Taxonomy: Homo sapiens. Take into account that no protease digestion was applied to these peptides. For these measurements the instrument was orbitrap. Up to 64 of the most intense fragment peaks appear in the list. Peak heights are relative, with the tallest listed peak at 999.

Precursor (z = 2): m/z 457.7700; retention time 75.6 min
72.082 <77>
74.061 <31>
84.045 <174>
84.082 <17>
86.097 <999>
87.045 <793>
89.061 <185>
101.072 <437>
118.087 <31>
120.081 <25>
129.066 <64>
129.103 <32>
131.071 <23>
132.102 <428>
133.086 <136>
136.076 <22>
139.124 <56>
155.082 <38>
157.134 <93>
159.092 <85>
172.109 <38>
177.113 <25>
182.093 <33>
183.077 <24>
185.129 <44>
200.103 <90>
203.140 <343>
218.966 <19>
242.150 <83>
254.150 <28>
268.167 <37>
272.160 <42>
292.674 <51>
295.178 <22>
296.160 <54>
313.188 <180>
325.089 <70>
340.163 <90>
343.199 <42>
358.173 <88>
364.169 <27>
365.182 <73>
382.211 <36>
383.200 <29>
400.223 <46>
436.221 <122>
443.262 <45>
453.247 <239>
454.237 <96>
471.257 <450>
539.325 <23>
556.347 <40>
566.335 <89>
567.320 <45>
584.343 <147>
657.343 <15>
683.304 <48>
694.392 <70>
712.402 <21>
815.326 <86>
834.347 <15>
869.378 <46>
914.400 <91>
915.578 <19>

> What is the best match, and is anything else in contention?
QAISAIQAL (confidence 99%)

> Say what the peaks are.
immonium L/I (86.097) | b5 (471.257) | a1 (101.072) | y1 (132.102) | y2 (203.140) | b5-H2O (453.247) | b3 (313.188) | immonium Q-NH3 (84.045) | b6 (584.343) | b2 (200.103) | b6-H2O (566.335) | int(IQ) (242.150) | b7-H2O (694.392) | b3-NH3 (296.160) | b4 (400.223) | a5 (443.262) | b6-NH3 (567.320) | y2-H2O (185.129) | int(AIS) (272.160) | int(AISA) (343.199) | a6 (556.347) | a2 (172.109) | b4-H2O (382.211) | b2-H2O (182.093) | int(AIS-H2O) (254.150) | b2-NH3 (183.077) | b3-H2O (295.178) | b7 (712.402)

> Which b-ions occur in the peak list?
b2, b3, b4, b5, b6 and b7.

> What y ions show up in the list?
y1 and y2.